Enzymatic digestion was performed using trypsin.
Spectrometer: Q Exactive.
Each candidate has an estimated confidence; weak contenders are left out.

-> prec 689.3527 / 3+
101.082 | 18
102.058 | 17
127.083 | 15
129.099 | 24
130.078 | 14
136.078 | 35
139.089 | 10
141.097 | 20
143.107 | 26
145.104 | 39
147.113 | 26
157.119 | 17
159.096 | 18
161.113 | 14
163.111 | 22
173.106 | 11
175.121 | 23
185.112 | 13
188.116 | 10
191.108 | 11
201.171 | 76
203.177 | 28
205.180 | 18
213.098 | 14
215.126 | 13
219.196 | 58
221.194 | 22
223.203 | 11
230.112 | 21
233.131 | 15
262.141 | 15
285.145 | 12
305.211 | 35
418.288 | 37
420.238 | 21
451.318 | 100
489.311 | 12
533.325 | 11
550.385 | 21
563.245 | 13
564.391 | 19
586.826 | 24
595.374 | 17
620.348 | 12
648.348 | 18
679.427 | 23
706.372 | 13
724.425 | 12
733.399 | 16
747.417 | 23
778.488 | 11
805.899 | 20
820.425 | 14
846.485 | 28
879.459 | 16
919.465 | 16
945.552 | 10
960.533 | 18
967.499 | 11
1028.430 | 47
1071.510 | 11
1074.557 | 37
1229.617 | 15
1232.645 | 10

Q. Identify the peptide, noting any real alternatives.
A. {"[iTRAQ8plex]-DVTGSC[Methylthio]DPYVEVK[iTRAQ8plex]": 0.99}

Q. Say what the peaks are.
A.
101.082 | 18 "none"
102.058 | 17 "none"
127.083 | 15 "none"
129.099 | 24 "none"
130.078 | 14 "none"
136.078 | 35 "none"
139.089 | 10 "none"
141.097 | 20 "none"
143.107 | 26 "none"
145.104 | 39 "none"
147.113 | 26 "none"
157.119 | 17 "none"
159.096 | 18 "none"
161.113 | 14 "none"
163.111 | 22 "none"
173.106 | 11 "none"
175.121 | 23 "none"
185.112 | 13 "none"
188.116 | 10 "none"
191.108 | 11 "none"
201.171 | 76 "none"
203.177 | 28 "none"
205.180 | 18 "none"
213.098 | 14 "none"
215.126 | 13 "none"
219.196 | 58 "none"
221.194 | 22 "none"
223.203 | 11 "none"
230.112 | 21 "none"
233.131 | 15 "none"
262.141 | 15 "none"
285.145 | 12 "none"
305.211 | 35 "intact tag"
418.288 | 37 "none"
420.238 | 21 "b1"
451.318 | 100 "y1"
489.311 | 12 "none"
533.325 | 11 "none"
550.385 | 21 "y2"
563.245 | 13 "none"
564.391 | 19 "none"
586.826 | 24 "none"
595.374 | 17 "none"
620.348 | 12 "b3"
648.348 | 18 "none"
679.427 | 23 "y3"
706.372 | 13 "none"
724.425 | 12 "none"
733.399 | 16 "none"
747.417 | 23 "none"
778.488 | 11 "y4"
805.899 | 20 "none"
820.425 | 14 "none"
846.485 | 28 "none"
879.459 | 16 "none"
919.465 | 16 "none"
945.552 | 10 "none"
960.533 | 18 "none"
967.499 | 11 "none"
1028.430 | 47 "b7"
1071.510 | 11 "none"
1074.557 | 37 "none"
1229.617 | 15 "none"
1232.645 | 10 "none"

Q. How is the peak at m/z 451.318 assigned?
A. The ion observed at m/z 451.318 is y1. It represents the last residue (K), charge 1+.

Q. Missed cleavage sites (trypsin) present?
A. No.